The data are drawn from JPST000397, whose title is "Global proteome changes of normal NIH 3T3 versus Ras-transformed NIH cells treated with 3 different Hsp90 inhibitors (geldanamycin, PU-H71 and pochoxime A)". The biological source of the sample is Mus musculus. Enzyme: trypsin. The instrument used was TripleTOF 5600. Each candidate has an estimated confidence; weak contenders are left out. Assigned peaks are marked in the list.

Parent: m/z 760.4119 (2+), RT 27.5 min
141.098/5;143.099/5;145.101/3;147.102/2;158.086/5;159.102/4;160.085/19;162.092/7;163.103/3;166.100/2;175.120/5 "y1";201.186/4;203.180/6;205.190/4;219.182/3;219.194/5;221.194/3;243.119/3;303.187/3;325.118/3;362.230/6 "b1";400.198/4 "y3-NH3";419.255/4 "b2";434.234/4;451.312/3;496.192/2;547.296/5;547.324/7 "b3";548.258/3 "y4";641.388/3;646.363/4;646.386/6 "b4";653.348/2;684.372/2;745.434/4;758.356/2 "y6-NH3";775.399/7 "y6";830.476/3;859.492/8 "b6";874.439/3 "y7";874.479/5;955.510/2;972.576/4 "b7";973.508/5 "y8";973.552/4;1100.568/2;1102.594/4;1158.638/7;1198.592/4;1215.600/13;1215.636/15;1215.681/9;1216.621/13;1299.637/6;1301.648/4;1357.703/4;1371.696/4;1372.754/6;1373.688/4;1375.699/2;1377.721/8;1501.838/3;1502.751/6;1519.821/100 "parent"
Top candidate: (+304.21)-GGQVVNLMNQR
Assignment confidence: 0.99
Mods: an iTRAQ 8-plex tag on the N-terminus | Elemental formula: C56[13C]7H110N21[15N]O19S | Monoisotopic mass: 1518.8243 Da | Bonds covered: 8 of 10 | Taxon: Mus musculus | Precursor neutral mass: 1518.809 Da